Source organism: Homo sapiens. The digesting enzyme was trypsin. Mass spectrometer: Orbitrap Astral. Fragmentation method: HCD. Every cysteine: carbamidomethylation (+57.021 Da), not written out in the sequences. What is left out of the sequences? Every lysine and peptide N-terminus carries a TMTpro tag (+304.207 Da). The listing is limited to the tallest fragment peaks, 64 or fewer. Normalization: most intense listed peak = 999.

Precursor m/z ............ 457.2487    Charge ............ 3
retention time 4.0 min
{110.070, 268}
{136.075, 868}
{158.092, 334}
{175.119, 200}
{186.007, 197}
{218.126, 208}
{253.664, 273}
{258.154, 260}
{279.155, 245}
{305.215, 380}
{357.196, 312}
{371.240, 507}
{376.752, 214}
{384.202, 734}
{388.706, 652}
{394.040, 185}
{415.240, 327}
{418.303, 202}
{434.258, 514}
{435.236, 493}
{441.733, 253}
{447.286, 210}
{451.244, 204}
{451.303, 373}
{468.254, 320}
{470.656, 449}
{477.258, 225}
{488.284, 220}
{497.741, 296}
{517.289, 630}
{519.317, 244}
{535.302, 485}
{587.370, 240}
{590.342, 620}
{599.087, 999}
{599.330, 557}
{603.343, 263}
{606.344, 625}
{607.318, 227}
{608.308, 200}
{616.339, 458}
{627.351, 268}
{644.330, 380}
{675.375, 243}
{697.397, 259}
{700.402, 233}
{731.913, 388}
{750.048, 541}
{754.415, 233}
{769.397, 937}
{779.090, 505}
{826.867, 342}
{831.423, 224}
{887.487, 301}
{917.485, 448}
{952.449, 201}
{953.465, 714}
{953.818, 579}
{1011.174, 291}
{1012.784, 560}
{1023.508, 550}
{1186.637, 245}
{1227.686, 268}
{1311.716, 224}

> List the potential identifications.
ETASELLM(+15.99)R - 0.95

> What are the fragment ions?
y1-NH3+	158.092
y1+	175.119
y3++	218.126
intact tag	305.215
y3-CH4SO+	371.240
b1+	434.258
y3+	435.236
parent-H2O+++	451.244
b2-H2O+	517.289
b2+	535.302
b3+	606.344
b4-H2O+	675.375
y6-CH4SO+	700.402
b6-H2O+	917.485

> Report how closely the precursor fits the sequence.
-0.1 ppm, based on a calculated m/z of 457.2487.